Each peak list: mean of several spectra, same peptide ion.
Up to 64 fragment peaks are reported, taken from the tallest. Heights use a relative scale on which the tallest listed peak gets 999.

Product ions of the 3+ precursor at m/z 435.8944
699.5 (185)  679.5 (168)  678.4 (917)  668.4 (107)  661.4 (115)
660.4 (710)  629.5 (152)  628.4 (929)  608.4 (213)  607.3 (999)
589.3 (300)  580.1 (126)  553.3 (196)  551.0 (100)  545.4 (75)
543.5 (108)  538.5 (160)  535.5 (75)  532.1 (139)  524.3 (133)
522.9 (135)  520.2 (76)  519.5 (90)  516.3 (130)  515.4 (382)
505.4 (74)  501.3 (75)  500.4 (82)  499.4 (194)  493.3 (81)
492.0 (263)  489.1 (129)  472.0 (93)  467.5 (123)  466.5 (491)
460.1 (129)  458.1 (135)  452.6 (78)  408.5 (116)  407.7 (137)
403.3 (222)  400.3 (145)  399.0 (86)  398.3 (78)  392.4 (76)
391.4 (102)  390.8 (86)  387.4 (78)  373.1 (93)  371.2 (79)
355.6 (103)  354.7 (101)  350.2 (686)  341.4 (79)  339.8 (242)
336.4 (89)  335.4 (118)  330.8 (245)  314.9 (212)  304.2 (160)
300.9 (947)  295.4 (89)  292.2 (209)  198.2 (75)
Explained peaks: 607.3 is y5, 304.2 is y5^2, 678.4 is y6 +A, 339.8 is y6^2, 589.3 is y10^2, 515.4 is b4, 628.4 is b5 +L, 314.9 is b5^2, 699.5 is b6 +A, 350.2 is b6^2, 407.7 is b7^2 +D, 522.9 is b9^2 +TE, 387.4 is y7-18^2, 341.4 is b6-18^2, 516.3 is b4 isotope, 608.4 is y5 isotope, 629.5 is b5 isotope, 679.5 is y6 isotope
ID: KVTWLADTEDK (prob. 99%)
Mods: none | Calculated monoisotopic mass: 1304.6612 Da | Bonds covered: 6 of 10 | Protein: Probable glutamate--tRNA ligase, cytoplasmic (gus1, O13775) | Location: 617-627 | Protein's organism: Schizosaccharomyces pombe | Stretches of unproven order: V2-W4, T8-E9, D10-K11

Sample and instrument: The origin of the sample is Schizosaccharomyces pombe. MS/MS fragmentation: CID. Fragment tolerance: 0.5 m/z.